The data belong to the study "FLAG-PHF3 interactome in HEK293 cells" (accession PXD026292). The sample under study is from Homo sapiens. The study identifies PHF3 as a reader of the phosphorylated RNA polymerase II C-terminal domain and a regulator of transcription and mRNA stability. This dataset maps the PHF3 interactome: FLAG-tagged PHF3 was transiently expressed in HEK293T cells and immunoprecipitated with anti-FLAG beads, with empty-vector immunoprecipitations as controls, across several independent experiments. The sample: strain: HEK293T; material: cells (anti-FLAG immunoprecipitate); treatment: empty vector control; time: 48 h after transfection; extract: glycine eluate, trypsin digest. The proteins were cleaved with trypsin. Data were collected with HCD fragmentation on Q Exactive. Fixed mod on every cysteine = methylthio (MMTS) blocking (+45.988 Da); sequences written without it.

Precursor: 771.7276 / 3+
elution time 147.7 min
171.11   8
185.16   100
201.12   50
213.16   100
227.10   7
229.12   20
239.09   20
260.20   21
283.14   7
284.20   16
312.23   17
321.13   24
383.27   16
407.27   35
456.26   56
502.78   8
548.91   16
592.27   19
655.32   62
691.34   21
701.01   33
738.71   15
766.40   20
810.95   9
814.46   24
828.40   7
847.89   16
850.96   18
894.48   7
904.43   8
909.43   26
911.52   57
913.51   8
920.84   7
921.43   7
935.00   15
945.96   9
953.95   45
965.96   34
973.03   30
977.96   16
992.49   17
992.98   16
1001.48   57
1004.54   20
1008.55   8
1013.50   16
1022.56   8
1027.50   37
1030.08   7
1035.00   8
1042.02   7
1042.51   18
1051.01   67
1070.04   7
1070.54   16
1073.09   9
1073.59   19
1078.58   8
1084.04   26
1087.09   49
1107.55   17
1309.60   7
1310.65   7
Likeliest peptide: VLVALYEEPEKPNSALDFLK with a calcium ion in place of two protons (+37.947 Da); the site is not settled - 0.40
Assigned peaks: 171.11 internal VA; 185.16 a_2; 201.12 internal LD-CO; 213.16 b_2; 227.10 internal EP; 229.12 internal LD; 260.20 y_2; 284.20 internal LVA; 312.23 b_3; 383.27 b_4; 407.27 y_3; 502.78 y_9++; 655.32 b_11++; 701.01 y_18+++; 738.71 y_19+++; 909.43 y_15++; 953.95 b_17++; 965.96 y_16++; 1001.48 y_17++; 1004.54 y_9; 1027.50 b_18++; 1042.51 y_18-NH3++; 1051.01 y_18++; 1084.04 b_19++; 1107.55 y_19++